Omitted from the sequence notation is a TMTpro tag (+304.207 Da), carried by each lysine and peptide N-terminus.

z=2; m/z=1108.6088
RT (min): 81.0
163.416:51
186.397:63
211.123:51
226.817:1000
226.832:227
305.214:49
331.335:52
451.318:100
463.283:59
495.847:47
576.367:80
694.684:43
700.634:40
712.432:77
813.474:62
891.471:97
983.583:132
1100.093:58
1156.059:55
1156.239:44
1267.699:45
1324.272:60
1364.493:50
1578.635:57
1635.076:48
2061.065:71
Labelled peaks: 305.214 whole tag, 451.318 y(1), 463.283 b(2), 576.367 b(3), 712.432 y(4), 813.474 y(5), 891.471 b(6), 983.583 y(7), 1100.093 precursor-NH3++
Proposed peptide: GTIAEDLNDGLTGGFK
Chance of being right: 0.90
Runners-up: none close
PTMs: only the fixed ones
Molecular formula: C85[13C]14H160N20[15N]4O32
Monoisotopic mass: 2215.1982 Da
Bonds covered: 7 of 15
Residues whose order the peaks leave open: G1-T2, A4-D6, L7-D9, G10-L11, G13-F15

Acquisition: The proteins underwent trypsin digestion. Instrument of acquisition: Orbitrap Fusion Lumos.